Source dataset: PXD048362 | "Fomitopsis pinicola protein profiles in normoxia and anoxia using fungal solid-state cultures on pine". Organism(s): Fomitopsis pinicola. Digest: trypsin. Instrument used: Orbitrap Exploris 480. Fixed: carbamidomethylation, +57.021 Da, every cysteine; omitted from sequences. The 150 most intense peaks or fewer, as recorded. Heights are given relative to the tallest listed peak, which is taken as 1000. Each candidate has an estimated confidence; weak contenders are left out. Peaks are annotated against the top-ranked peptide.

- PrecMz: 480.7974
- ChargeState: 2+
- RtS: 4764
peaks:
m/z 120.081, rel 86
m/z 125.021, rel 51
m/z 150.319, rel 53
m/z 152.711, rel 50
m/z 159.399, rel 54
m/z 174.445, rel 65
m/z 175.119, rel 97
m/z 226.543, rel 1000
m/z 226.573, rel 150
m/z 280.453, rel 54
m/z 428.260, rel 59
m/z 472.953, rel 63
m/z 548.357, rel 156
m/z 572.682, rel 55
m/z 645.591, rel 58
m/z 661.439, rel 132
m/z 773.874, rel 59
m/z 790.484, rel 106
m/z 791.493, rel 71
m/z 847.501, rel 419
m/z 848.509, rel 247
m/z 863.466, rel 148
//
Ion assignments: 175.119 is y1+ | 548.357 is y4+ | 661.439 is y5+ | 790.484 is y6+ | 847.501 is y7+ | 120.081 is F immonium | 791.493 is y6+ M+1 | 848.509 is y7+ M+1
Peptide matches: {"IGELFLLR": "confident, 99%"}
Modifications: none
Molecular formula: C46H77N11O11
Calculated monoisotopic mass: 959.5804 Da
Precursor mass error: -0.2 ppm
Intensity explained: 41%